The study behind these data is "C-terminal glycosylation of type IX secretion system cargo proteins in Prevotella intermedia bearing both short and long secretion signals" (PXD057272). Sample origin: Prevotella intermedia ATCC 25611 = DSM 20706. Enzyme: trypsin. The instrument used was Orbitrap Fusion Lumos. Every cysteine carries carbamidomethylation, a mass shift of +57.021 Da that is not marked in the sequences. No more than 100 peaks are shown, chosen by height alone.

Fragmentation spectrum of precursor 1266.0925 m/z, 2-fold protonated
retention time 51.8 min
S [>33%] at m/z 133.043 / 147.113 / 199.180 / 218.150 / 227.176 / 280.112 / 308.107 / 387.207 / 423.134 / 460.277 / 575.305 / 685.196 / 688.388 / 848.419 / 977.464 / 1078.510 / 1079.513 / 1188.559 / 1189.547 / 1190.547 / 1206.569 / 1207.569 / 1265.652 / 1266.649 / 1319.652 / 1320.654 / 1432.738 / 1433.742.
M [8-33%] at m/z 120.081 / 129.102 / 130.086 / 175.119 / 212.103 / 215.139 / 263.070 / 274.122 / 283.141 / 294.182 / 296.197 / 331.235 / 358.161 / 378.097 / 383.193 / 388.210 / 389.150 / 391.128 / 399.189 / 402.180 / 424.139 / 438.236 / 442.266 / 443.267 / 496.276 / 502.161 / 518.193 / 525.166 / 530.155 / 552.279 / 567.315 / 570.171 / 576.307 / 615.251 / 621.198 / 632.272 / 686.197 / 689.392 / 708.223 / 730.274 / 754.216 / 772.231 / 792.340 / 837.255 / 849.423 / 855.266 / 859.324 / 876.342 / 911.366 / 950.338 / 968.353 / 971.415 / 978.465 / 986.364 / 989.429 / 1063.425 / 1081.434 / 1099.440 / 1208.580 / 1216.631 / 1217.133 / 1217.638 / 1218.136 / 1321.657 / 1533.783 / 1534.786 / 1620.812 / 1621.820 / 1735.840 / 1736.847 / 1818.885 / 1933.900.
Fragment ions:
ion	m/z
y1	147.113
y2	218.150
y3	331.235
y4	460.277
y5	575.305
y6	688.388
y7	848.419
y8	977.464
y9	1078.510
y10	1206.569
y11	1319.652
y12	1432.738
y13	1533.783
y14	1620.812
y15	1735.840
b2	227.176
b3	387.207
b7	911.366
b9	1099.440
y1-H2O	129.102
y1-NH3	130.086
y4-H2O	442.266
y10-H2O	1188.559
y10-NH3	1189.547
y16-CH4SO	1818.885
y17-CH4SO	1933.900
b9-H2O	1081.434
a2	199.180
internal-TL	215.139
internal-DM(ox)	263.070
internal-IC	274.122
internal-CF-CO	280.112
internal-CF	308.107
internal-IDE	358.161
internal-DM(ox)D	378.097
internal-CID	389.150
internal-TEC	391.128
internal-CFD	423.134
internal-ECID	518.193
internal-FDM(ox)D	525.166
internal-CFDM(ox)	570.171
imm. F	120.081
imm. C(cam)	133.043
b3 M+1	388.210
internal-CFD M+1	424.139
y5 M+1	576.307
y6 M+1	689.392
y7 M+1	849.423
y8 M+1	978.465
y9 M+1	1079.513
y10-NH3 M+1	1190.547
y10 M+1	1207.569
y10 M+2	1208.580
y11 M+1	1320.654
y11 M+2	1321.657
y12 M+1	1433.742
y13 M+1	1534.786
y14 M+1	1621.820
y15 M+1	1736.847
Putative IDs:
1. LICFDM(ox)DSTLIQTECIDELAK (confidence 0.99)
Mods: oxidation on M6
Formula: C107H175N25O39S3
Order not fixed by the main ion series: F4-M6